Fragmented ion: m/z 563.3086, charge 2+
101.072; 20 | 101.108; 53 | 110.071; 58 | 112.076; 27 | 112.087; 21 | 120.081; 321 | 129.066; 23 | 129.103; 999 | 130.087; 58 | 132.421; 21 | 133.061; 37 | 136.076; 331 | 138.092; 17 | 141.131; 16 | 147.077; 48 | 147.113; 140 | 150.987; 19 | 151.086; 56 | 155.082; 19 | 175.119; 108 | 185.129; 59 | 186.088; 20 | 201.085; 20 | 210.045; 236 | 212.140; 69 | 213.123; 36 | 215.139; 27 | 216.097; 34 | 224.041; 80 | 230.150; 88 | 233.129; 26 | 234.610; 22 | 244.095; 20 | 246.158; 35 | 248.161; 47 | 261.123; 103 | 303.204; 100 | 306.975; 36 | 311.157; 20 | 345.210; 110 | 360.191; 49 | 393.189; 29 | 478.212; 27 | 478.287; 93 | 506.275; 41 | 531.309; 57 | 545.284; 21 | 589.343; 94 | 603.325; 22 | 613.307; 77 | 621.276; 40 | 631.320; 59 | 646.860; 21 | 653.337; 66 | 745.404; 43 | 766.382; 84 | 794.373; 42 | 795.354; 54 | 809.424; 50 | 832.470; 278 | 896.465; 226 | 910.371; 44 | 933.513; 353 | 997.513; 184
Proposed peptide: KTSGVFIM(ox)AR (confidence 0.99)
Mods: oxidation on M8
Monoisotopic mass: 1124.6012 Da
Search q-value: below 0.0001
Protein: Phosphate acetyltransferase (pta, P39646)
Species: Bacillus subtilis
Observed mass: 1124.603 Da
Order not fixed by the main ion series: G4-V5
Peak identities:
- y9-CH4SO, 933.513
- immonium F, 120.081
- y8-CH4SO, 832.470
- y8, 896.465
- y9, 997.513
- y1, 175.119
- y5-CH4SO, 589.343
- b2, 230.150
- b2-H2O, 212.140
- y5, 653.337
- precursor-CH4SO(2+), 531.309
- a1, 101.108
- y7, 809.424
- y4, 506.275
- b2-NH3, 213.123
- y2, 246.158
- y3, 393.189
- b6-NH3, 603.325
- immonium R-NH3, 112.087

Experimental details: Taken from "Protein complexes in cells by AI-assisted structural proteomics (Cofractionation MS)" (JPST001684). Derived from Bacillus subtilis subsp. subtilis str. 168. The sample: strain: 168. Protease: trypsin. Which instrument? Q Exactive.